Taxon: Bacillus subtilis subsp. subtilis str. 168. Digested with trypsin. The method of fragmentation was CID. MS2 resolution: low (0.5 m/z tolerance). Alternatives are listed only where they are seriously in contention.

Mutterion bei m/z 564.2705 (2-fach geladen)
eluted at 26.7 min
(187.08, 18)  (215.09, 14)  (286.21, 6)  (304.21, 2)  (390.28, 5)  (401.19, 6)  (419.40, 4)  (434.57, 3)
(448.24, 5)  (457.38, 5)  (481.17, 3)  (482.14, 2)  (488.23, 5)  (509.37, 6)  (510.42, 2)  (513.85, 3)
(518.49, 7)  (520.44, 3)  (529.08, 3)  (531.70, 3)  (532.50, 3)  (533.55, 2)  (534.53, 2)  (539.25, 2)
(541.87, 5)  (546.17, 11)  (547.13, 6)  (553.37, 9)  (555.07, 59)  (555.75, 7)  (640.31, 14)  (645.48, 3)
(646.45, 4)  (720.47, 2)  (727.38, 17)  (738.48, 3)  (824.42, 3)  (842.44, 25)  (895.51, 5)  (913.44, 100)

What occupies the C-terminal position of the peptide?
R, that is, arginine.

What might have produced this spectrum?
1. TLADSSYNTR (prob. 99%)

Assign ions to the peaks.
390.28 (y3), 553.37 (y4), 640.31 (y5), 727.38 (y6), 842.44 (y7), 913.44 (y8), 457.38 (y8 2+), 513.85 (y9 2+), 215.09 (b2), 286.21 (b3), 401.19 (b4), 488.23 (b5), 738.48 (b7), 895.51 (y8-H2O), 720.47 (b7-H2O), 187.08 (a2), 555.07 (precursor-H2O 2+)

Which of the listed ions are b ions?
b2, b3, b4, b5 and b7.